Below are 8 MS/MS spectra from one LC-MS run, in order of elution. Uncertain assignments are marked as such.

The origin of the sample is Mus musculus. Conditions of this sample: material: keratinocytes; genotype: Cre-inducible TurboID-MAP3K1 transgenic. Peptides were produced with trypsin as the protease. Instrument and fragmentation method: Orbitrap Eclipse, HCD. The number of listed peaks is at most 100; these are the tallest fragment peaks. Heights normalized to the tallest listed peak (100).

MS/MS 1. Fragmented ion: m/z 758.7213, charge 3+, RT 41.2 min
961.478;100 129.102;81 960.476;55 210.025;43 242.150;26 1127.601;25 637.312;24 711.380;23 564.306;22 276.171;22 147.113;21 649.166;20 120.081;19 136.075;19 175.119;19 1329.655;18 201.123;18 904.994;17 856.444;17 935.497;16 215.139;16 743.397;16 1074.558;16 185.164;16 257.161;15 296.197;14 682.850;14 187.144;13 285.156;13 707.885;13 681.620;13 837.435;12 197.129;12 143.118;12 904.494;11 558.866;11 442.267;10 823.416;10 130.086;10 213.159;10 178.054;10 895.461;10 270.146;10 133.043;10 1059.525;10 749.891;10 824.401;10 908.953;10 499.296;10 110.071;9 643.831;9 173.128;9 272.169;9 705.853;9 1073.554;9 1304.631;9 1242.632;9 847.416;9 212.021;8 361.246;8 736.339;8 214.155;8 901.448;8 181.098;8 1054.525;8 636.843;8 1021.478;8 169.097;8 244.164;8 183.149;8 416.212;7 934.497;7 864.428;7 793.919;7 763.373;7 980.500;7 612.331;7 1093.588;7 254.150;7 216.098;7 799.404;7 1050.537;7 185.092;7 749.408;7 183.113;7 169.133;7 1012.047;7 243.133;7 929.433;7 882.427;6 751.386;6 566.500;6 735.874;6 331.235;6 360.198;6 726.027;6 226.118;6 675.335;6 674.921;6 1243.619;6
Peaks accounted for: F immonium at 120.081, a1 at 129.102, y1-NH3 at 130.086, y1 at 147.113, a2 at 276.171, y15-NH3 2+ at 799.404, y16 2+ at 856.444, y20-H2O 2+ at 1050.537, y9 at 1054.525, y20 2+ at 1059.525, y11 at 1242.632, y12 at 1329.655
Proposed peptide: (cam)-VFTASPATISSTSFSEDTLKK (confidence 35%); or anything else (confidence 65%)

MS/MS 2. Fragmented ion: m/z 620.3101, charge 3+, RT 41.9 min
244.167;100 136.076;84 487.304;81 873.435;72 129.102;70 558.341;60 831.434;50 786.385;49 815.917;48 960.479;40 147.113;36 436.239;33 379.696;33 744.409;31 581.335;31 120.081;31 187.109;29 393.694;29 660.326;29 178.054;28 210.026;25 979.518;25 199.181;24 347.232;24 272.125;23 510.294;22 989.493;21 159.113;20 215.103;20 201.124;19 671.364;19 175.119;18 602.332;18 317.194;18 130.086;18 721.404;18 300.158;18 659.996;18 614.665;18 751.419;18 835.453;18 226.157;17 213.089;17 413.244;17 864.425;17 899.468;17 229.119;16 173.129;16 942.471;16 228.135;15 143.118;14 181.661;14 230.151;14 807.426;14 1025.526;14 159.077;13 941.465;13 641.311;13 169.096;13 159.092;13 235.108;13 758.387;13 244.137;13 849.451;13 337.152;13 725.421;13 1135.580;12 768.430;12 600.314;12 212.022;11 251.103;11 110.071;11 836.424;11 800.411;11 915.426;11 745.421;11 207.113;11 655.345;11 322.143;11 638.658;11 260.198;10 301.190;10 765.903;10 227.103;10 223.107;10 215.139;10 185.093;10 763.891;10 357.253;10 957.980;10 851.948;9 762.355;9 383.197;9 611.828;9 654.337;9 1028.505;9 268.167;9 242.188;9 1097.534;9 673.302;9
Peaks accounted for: y1-H2O at 129.102, y1-NH3 at 130.086, Y immonium at 136.076, y1 at 147.113, a2 at 201.124, b2 at 229.119, y2-H2O at 242.188, y2 at 260.198, int(SYA) at 322.143, y3 at 347.232, b6 2+ at 393.694, y4 at 510.294, y5 at 581.335, b5 at 600.314, y6 at 744.409, a6 at 758.387, b6 at 786.385, y13 2+ at 815.917, y7 at 831.434, y14-H2O 2+ at 864.425, y14 2+ at 873.435, b7 at 899.468, y8-H2O at 942.471, y8 at 960.479, b8 at 1028.505, b9-H2O at 1097.534
Proposed peptide: IDTRNE(cam)LESYAYSLK (confidence 90%)
Cleavages seen: 12 of 14

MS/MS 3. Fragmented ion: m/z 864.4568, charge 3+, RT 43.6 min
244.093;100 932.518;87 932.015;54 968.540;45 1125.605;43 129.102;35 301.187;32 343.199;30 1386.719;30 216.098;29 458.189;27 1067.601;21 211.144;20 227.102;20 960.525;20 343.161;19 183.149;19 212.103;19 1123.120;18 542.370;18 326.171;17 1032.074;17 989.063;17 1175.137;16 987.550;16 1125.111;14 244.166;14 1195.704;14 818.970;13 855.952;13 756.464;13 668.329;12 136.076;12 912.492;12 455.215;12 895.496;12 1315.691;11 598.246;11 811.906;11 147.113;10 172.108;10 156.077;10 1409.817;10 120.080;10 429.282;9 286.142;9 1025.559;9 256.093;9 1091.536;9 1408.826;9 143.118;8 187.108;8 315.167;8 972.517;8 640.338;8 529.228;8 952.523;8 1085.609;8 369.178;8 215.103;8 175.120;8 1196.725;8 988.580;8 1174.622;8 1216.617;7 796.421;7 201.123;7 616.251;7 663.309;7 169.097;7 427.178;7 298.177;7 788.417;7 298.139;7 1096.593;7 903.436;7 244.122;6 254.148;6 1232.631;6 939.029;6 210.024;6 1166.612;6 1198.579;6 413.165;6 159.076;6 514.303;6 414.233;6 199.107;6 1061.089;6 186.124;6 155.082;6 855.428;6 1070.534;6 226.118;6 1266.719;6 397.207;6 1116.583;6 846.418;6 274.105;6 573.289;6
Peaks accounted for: y1-H2O at 129.102, y1 at 147.113, a2 at 216.098, b2 at 244.093, y2 at 244.166, int(DAS-H2O) at 256.093, int(DAS) at 274.105, int(VDA) at 286.142, int(SLP) at 298.177, y3 at 301.187, a3 at 315.167, int(PEV) at 326.171, b3 at 343.161, int(DIKG) at 414.233, y4 at 429.282, int(PEVE) at 455.215, b4 at 458.189, b5 at 529.228, y5 at 542.370, b6-H2O at 598.246, b6 at 616.251, y7 at 756.464, y16 2+ at 818.970, y18 2+ at 932.015, y18 2+ iso1 at 932.518, y9 at 968.540, y20 2+ at 1032.074, y10 at 1067.601, y22-NH3 2+ at 1116.583, y22 2+ at 1125.111, b23 2+ at 1174.622, y11 at 1195.704, y14 at 1408.826
Proposed peptide: (cam)-ADVDASLPEVEGGVKVPDVDIKGPK (confidence 60%); or AD(cam)VDASLPEVEGGVKVPDVDIKGPK (confidence 15%); or anything else (confidence 25%)

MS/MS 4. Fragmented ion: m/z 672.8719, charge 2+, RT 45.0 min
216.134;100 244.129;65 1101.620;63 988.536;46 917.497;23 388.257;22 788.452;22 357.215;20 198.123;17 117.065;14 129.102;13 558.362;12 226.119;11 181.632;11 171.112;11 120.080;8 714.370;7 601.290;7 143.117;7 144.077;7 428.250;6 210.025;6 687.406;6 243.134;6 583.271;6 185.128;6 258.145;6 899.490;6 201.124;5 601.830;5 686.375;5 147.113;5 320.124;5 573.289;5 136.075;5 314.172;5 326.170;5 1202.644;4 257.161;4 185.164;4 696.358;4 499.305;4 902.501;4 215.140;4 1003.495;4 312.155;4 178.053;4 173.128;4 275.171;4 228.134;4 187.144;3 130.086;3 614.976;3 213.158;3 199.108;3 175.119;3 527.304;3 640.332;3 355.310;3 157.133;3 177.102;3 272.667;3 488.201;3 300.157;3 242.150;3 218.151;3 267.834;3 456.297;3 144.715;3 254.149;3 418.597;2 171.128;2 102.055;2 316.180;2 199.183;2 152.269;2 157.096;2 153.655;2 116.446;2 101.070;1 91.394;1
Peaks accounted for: Q immonium at 101.070, E immonium at 102.055, a1 at 117.065, y1-H2O at 129.102, y1-NH3 at 130.086, int(GI-CO) at 143.117, y1 at 147.113, int(LA-CO) at 157.133, int(GI) at 171.112, int(LA) at 185.128, int(VL-CO) at 185.164, int(VL) at 213.158, a2 at 216.134, b2-H2O at 226.119, int(LQ) at 242.150, b2 at 244.129, y2-H2O at 257.161, y2-NH3 at 258.145, y2 at 275.171, int(EGI) at 300.157, int(LAE) at 314.172, b3 at 357.215, y3 at 388.257, b4 at 428.250, y5 at 558.362, b6-H2O at 640.332, y6 at 687.406, y7 at 788.452, y8-H2O at 899.490, y8 at 917.497, y9 at 988.536, y10 at 1101.620
Proposed peptide: (cam)-SVLAETEGILQK (confidence 70%); or anything else (confidence 30%)

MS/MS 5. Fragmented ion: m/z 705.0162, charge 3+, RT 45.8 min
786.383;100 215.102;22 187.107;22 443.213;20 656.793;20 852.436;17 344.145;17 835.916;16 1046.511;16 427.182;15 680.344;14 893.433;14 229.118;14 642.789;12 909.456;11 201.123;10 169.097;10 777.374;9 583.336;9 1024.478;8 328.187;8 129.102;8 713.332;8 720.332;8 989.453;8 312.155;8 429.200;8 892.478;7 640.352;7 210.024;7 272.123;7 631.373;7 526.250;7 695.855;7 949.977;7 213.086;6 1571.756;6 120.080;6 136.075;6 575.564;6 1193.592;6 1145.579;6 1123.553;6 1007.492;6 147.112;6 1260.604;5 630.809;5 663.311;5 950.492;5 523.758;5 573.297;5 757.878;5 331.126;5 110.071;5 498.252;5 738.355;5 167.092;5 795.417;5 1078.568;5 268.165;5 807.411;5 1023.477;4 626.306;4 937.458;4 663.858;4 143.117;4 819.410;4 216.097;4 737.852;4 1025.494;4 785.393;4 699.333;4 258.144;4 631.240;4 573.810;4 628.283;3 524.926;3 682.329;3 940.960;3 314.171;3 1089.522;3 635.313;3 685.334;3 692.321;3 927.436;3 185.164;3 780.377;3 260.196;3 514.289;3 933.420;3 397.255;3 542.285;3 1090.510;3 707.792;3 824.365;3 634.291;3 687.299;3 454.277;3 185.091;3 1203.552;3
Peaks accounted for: H immonium at 110.071, y1-H2O at 129.102, y1 at 147.112, int(PD-CO) at 185.091, a2 at 187.107, int(DI-CO) at 201.123, int(PD) at 213.086, b2 at 215.102, int(DI) at 229.118, y2 at 260.196, int(DVP) at 312.155, int(VDV) at 314.171, b3 at 328.187, int(DID) at 344.145, y3 at 397.255, int(DVPD) at 427.182, int(DVDV) at 429.200, b4 at 443.213, a5 at 514.289, y8 2+ at 523.758, int(PDVDV) at 526.250, b5 at 542.285, y9 2+ at 573.297, y4 at 583.336, y10 2+ at 630.809, y11 2+ at 680.344, p-NH3 3+ at 699.333, int(PDVDVH(cam)) at 720.332, y12 2+ at 737.852, y12 2+ iso1 at 738.355, y13-H2O 2+ at 777.374, y13 2+ at 786.383, y6 at 795.417, y14 2+ at 835.916, y7 at 852.436, y15 2+ at 893.433, b16 2+ at 927.436, y16-H2O 2+ at 940.960, y16 2+ at 949.977, y17 2+ at 1007.492, y8 at 1046.511, y9 at 1145.579, y10 at 1260.604, y13 at 1571.756
Proposed peptide: VDIDVPDVDVH(cam)GPDWHLK (confidence 30%); or VDIDVPDVDVHGPDWH(cam)LK (confidence 20%); or VDIDVPDVDVHGPD(cam)WHLK (confidence 20%); or anything else (confidence 30%)

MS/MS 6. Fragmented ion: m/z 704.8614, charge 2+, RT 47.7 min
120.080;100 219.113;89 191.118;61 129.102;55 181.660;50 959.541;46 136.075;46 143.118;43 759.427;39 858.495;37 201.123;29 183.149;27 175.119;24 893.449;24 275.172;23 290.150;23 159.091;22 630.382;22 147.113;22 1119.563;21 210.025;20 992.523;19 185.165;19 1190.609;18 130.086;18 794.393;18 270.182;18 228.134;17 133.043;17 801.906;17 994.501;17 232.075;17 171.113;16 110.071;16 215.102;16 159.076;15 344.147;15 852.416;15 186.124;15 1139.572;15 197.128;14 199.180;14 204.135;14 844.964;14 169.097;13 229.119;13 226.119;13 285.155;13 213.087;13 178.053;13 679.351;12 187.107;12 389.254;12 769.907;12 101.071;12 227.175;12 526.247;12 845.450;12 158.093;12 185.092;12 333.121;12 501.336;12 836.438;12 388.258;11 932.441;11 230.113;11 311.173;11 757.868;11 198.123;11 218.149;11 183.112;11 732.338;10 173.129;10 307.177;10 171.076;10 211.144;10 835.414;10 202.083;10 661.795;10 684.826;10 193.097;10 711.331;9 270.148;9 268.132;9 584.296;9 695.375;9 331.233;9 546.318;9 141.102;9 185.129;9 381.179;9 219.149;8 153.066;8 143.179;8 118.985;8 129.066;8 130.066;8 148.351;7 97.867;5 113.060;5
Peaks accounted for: F immonium at 120.080, y1-H2O at 129.102, y1-NH3 at 130.086, C(cam) immonium at 133.043, y1 at 147.113, a2 at 191.118, y2-NH3 at 201.123, y2 at 218.149, b2 at 219.113, b3 at 290.150, y3 at 331.233, int(AC(cam)T) at 333.121, y5 at 630.382, y6 at 759.427, y7 at 858.495, y8 at 959.541, y9 at 1119.563, y10 at 1190.609
Proposed peptide: FAAC(cam)TVEE(cam)ILAK (confidence 45%); or FAAC(cam)TVEEILAK(cam) (confidence 10%); or anything else (confidence 45%)

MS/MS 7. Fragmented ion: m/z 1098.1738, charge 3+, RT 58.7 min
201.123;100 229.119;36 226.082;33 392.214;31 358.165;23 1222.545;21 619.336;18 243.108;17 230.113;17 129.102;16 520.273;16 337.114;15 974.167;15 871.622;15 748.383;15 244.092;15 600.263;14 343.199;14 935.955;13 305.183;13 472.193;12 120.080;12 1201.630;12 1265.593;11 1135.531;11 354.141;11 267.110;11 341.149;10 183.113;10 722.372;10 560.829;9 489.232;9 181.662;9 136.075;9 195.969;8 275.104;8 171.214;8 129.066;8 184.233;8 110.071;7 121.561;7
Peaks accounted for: H immonium at 110.071, y1-H2O at 129.102, Y immonium at 136.075, a2 at 201.123, int(EN-H2O) at 226.082, b2 at 229.119, int(TQ) at 230.113, int(NQ) at 243.108, int(EN) at 244.092, int(EH) at 267.110, y3 at 305.183, int(TQI) at 343.199, b3 at 358.165, y4 at 392.214, y5 at 520.273, b5 at 600.263, y6 at 619.336, y7 at 748.383, y11 at 1135.531, y12 at 1222.545, y23 2+ at 1265.593
Proposed peptide: DIENQYETQITQIEHEVSSS(fo)GQEVQSSAK (confidence 20%); or DIENQYETQITQIEHEVSS(fo)SGQEVQSSAK (confidence 20%); or anything else (confidence 60%)

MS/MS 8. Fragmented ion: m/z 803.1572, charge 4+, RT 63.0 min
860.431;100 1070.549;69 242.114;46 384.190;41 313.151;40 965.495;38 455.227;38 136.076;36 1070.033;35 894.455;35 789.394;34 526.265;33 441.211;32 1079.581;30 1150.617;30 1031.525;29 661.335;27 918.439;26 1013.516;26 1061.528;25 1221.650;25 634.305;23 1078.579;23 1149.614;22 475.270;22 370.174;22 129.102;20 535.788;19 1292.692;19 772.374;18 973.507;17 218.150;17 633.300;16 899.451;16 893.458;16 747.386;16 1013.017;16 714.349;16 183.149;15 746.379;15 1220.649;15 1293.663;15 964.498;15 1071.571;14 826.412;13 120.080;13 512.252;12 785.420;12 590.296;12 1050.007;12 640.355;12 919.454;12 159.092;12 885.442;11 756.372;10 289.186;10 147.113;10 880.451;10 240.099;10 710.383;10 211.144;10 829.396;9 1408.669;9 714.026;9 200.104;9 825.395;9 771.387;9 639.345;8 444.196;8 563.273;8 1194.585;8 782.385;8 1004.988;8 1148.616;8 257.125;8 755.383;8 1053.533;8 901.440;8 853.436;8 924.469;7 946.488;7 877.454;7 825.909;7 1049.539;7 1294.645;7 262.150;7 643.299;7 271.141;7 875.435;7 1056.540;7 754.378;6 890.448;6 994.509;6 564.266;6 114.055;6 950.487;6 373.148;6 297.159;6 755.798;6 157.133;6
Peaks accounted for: F immonium at 120.080, y1-H2O at 129.102, Y immonium at 136.076, y1 at 147.113, W immonium at 159.092, b2 at 200.104, y2 at 218.150, int(QAA) at 271.141, y3 at 289.186, b7-NH3 2+ at 370.174, y4 at 475.270, y10 2+ at 535.788, y5 at 590.296, y6 at 661.335, b18 3+ at 714.026, b19 3+ at 746.379, b7 at 756.372, y7-H2O at 771.387, y7-NH3 at 772.374, y7 at 789.394, b14 2+ at 826.412, y8 at 860.431, y9 at 973.507, b17-NH3 2+ at 1004.988, b17 2+ at 1013.516, y10-NH3 at 1053.533, b18-H2O 2+ at 1061.528, y10 at 1070.549, b11 at 1294.645
Proposed peptide: AQQAADK(carb)YLYVDKNFINNPLAQADWAAK (confidence 50%); or (carb)-AQQAADKYLYVDKNFINNPLAQADWAAK (confidence 20%); or anything else (confidence 30%)